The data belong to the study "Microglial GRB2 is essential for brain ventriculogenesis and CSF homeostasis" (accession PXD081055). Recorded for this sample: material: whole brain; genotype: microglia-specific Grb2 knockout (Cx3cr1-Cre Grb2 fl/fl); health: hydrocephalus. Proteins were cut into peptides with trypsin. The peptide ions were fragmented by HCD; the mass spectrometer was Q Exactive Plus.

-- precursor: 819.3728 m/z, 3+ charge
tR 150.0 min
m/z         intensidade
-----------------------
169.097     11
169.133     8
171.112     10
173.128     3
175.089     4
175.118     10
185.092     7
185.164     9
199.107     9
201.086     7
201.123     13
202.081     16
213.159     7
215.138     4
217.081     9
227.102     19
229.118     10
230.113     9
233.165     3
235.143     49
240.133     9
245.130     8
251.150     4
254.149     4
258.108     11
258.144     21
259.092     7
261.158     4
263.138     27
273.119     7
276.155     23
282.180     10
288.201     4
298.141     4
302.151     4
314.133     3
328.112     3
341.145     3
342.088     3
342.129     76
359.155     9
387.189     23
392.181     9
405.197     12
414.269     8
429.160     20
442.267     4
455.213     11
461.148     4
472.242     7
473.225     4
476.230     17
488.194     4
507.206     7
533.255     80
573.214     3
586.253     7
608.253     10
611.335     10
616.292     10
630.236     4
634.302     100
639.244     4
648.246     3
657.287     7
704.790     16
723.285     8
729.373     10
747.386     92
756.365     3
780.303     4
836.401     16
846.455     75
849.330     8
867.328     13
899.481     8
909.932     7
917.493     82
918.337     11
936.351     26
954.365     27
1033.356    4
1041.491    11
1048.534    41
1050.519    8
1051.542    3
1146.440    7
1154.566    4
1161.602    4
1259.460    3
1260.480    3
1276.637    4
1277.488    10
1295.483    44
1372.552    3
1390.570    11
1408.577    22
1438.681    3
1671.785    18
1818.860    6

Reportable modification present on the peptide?
No, none to report.

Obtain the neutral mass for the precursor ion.
A neutral mass of 2455.097 Da follows from (m/z − 1.00728) × 3.

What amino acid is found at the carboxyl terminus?
It is lysine (K).

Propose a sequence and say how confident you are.
YVEDTDGSSPEDLMAVLTGAEEK
Posterior probability: 99%

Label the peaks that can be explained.
171.112 int AV; 185.092 int SP; 185.164 int VL-CO; 199.107 int PE-CO; 201.086 int AE; 201.123 int VE-CO; 213.159 int VL; 215.138 int LT; 217.081 int DT; 227.102 int PE; 229.118 int VE; 230.113 int TGA; 235.143 a2; 245.130 b2-H2O; 258.108 int GAE; 258.144 y2-H2O; 259.092 int EE; 263.138 b2; 276.155 y2; 302.151 int MAV; 314.133 int SPE; 342.129 int PED; 359.155 int TGAE; 387.189 y3-H2O; 392.181 b3; 405.197 y3; 429.160 int SPED; 455.213 int PEDL; 461.148 int EDTD; 476.230 y4; 507.206 b4; 533.255 y5; 586.253 int PEDLM; 608.253 b5; 616.292 y6-H2O; 634.302 y6; 657.287 int PEDLMA; 723.285 b6; 729.373 y7-H2O; 747.386 y7; 780.303 b7; 846.455 y8; 849.330 b8-H2O; 867.328 b8; 899.481 y9-H2O; 917.493 y9; 936.351 b9-H2O; 954.365 b9; 1048.534 y10; 1161.602 y11; 1276.637 y12; 1277.488 b12-H2O; 1295.483 b12; 1390.570 b13-H2O; 1408.577 b13

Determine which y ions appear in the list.
y2, y3, y4, y5, y6, y7, y8, y9, y10, y11 and y12.

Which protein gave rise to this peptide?
Reticulon-3 (Rtn3, Q9ES97), residues 589 to 611.